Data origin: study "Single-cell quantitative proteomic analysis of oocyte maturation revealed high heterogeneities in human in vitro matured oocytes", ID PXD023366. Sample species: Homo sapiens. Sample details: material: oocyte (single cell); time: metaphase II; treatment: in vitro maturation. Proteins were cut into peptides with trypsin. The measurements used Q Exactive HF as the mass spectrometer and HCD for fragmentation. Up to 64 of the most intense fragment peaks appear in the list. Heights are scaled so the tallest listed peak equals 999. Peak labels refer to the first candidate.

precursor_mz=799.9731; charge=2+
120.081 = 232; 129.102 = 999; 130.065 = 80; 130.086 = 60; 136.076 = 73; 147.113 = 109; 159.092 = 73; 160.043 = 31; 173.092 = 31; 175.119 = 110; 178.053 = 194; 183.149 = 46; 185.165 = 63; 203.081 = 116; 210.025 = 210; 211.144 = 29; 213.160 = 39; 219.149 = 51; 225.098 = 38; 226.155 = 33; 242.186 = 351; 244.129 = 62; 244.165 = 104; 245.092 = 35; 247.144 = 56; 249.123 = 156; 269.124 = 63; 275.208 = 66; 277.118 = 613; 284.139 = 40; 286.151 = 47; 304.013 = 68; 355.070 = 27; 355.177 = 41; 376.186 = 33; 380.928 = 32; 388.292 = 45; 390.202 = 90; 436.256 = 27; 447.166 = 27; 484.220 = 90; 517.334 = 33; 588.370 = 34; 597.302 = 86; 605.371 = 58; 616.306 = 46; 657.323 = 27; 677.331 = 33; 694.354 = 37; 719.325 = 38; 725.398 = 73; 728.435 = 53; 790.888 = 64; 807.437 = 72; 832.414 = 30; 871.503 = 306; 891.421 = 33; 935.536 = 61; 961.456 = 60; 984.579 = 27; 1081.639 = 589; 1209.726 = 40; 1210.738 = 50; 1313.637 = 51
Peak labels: {"y1-H2O": 129.102, "b2": 277.118, "y9": 1081.639, "y7": 871.503, "F immonium": 120.081, "a2": 249.123, "y1": 147.113, "b3": 390.202, "internal PWAE": 484.220, "internal PWAEL": 597.302, "W immonium": 159.092, "internal PWAELK": 725.398, "y2": 275.208, "y1-NH3": 130.086, "y10++": 605.371, "b6": 728.435, "y10 iso1": 1210.738, "y3": 388.292, "internal PWA": 355.177, "y10": 1209.726, "internal PIPWAE": 694.354, "y5": 588.370, "y4": 517.334, "y8": 984.579, "y7++": 436.256}
Assignment: FELKPIPWAELKK, near certain, 99%
Elemental formula: C79H123N17O18
Monoisotopic mass: 1597.9232 Da
Error: +5.3 ppm
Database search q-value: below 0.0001
Protein: NACHT, LRR and PYD domains-containing protein 9 (NLRP9, Q7RTR0)
Residues: 37-49